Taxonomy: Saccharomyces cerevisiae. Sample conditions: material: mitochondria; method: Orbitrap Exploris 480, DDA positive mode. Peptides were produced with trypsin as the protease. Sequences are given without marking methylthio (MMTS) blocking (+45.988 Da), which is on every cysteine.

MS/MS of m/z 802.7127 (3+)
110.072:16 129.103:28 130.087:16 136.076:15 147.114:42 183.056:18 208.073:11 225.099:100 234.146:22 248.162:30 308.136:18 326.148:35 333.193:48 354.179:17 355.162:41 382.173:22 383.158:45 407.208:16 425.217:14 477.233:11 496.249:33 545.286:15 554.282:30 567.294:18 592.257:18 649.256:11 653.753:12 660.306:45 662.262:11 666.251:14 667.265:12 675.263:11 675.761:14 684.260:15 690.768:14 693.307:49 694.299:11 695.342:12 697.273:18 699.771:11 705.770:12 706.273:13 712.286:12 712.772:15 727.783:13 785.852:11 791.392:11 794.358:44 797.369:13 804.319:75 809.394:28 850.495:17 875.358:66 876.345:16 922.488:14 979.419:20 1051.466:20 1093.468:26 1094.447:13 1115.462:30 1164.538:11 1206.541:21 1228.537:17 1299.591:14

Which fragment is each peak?
* 147.114 = y1
* 333.193 = y2
* 660.306 = y5
* 797.369 = y6
* 1115.462 = y9
* 1228.537 = y10
* 1299.591 = y11
* 225.099 = b2
* 326.148 = b3
* 425.217 = b4
* 496.249 = b5
* 567.294 = b6
* 695.342 = b7
* 809.394 = b9
* 922.488 = b10
* 554.282 = b12²⁺
* 129.103 = y1-H2O
* 130.087 = y1-NH3
* 1051.466 = y9-CH4SO
* 308.136 = b3-H2O
* 407.208 = b4-H2O
* 791.392 = b9-H2O
* 545.286 = b12-H2O²⁺
* 110.072 = H immonium

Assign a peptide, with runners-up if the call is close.
SHTVAAQGGINAALGNM(+15.99)HPDDWK (confidence 99%)

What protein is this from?
Succinate dehydrogenase [ubiquinone] flavoprotein subunit 2, mitochondrial (YJL045W, P47052), residues 83 to 105.

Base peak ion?
The signal at m/z 225.099 is annotated b2: the first 2 residues (SH), charge 1+.

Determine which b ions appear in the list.
b2, b3, b4, b5, b6, b7, b9, b10 and b12.

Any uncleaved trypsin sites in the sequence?
There are none.